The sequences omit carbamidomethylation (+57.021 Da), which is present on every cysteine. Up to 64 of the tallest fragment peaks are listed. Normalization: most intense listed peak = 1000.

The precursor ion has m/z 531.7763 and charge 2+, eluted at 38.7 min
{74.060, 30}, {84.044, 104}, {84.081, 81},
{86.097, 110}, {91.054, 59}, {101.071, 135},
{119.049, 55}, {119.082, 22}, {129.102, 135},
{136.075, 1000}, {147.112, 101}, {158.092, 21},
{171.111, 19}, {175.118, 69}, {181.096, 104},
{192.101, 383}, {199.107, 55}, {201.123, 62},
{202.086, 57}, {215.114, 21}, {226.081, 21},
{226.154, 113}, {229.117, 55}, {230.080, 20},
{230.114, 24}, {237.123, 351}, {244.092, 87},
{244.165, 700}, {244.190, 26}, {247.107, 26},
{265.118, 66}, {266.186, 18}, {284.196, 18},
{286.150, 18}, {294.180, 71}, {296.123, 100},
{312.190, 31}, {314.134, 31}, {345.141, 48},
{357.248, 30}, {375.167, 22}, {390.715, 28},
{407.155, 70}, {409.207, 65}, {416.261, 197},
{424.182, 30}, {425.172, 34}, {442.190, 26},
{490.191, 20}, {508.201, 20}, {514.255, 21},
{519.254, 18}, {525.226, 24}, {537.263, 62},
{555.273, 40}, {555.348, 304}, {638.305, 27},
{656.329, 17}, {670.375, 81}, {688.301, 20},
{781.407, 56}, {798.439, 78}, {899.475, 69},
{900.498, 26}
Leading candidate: YTQDPTIPK (prob. 99%)
Molecular formula: C48H75N11O16
Calculated mass: 1061.5393 Da
Intensity explained: 73%
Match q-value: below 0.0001
Species: Mytilus edulis
Order not fixed by the main ion series: P5-T6
Fragment annotation: [(147.112, "y1"), (244.165, "y2"), (357.248, "y3"), (555.348, "y5"), (670.375, "y6"), (798.439, "y7"), (899.475, "y8"), (265.118, "b2"), (508.201, "b4"), (129.102, "y1-H2O"), (226.154, "y2-H2O"), (781.407, "y7-NH3"), (390.715, "y7-H2O++"), (247.107, "b2-H2O"), (375.167, "b3-H2O"), (490.191, "b4-H2O"), (237.123, "a2"), (171.111, "internal PT-CO"), (181.096, "internal PT-H2O"), (199.107, "internal PT"), (230.114, "internal TQ"), (244.092, "internal QD"), (294.180, "internal PTI-H2O"), (296.123, "internal DPT-H2O"), (312.190, "internal PTI"), (314.134, "internal DPT"), (345.141, "internal TQD"), (442.190, "internal TQDP"), (74.060, "immonium T"), (84.044, "immonium Q-NH3"), (84.081, "immonium K-NH3"), (86.097, "immonium L/I"), (101.071, "immonium Q"), (136.075, "immonium Y")]

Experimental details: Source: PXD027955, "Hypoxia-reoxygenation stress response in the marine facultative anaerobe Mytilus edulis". Sample from Mytilus edulis. Recorded for this sample: material: digestive gland mitochondria; extract: phosphoprotein enrichment; treatment: normoxic control. Protease for the digest: trypsin. Spectra from Q Exactive.